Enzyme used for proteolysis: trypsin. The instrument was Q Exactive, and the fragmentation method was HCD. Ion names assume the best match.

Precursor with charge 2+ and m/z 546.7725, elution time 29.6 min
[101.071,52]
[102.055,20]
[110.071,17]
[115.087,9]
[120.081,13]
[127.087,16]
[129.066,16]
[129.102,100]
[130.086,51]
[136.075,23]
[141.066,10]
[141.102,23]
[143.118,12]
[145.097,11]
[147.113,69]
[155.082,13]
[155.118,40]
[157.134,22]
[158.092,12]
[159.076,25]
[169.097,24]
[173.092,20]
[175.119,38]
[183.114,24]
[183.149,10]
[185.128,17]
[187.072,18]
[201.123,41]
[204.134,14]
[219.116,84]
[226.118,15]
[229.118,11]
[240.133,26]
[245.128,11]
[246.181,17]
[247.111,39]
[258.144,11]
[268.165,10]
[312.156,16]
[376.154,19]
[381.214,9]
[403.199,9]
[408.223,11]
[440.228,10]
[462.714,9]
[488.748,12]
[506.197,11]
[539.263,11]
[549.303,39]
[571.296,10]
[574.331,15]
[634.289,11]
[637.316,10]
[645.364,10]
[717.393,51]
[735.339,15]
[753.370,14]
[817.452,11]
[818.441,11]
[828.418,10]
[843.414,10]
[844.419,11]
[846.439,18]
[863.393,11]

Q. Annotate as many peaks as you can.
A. [(102.055, "imm E"), (129.102, "y1-H2O"), (130.086, "y1-NH3"), (136.075, "imm Y"), (147.113, "y1"), (183.114, "b2-CH4SO"), (219.116, "a2"), (240.133, "int APA"), (247.111, "b2"), (312.156, "b3-CH4SO"), (376.154, "b3"), (381.214, "y3"), (403.199, "int PAAY"), (408.223, "int PAPAA"), (549.303, "y5"), (717.393, "y7"), (828.418, "y8-H2O"), (846.439, "y8")]

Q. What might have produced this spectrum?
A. M[Oxidation]VEPAPAAYK - 99%